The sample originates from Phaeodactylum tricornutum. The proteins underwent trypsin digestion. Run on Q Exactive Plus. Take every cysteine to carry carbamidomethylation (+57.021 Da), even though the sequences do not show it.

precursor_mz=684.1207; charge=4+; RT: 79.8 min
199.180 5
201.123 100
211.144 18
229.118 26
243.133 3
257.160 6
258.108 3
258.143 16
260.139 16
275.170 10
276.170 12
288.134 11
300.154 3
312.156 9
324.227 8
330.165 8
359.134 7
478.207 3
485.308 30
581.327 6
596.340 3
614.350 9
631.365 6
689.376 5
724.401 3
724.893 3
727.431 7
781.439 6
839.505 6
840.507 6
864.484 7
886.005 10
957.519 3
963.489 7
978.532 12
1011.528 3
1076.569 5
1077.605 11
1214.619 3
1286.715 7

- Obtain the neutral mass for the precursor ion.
  It comes to 2732.454 Da, via (m/z − 1.00728) × 4.

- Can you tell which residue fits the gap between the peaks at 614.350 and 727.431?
  Delta = 113.081; match: leucine or isoleucine (L/I) (residue mass 113.084).

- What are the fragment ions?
  275.170 y2 +QK
485.308 y4 +PI
614.350 y5 +E
727.431 y6 +L
864.484 y7 +H
978.532 y8 +N
1077.605 y9 +V
631.365 y11++ +AI
724.401 y13++ +AD
886.005 y16++ +PIL
229.118 b2 +DL
330.165 b3 +T
257.160 y2-H2O
258.143 y2-NH3
596.340 y5-H2O
312.156 b3-H2O
201.123 a2
211.144 internal-PI
243.133 internal-LE
258.108 internal-ADA
260.139 internal-TW-CO
276.170 internal-FK
288.134 internal-TW
300.154 internal-LAD
324.227 internal-PIL
359.134 internal-WGD
581.327 internal-PILADA

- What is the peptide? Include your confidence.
    DLTWGDFKPILADAIVNHLEPIQK [99%]

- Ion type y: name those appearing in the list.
  y2, y4, y5, y6, y7, y8, y9, y11, y13 and y16.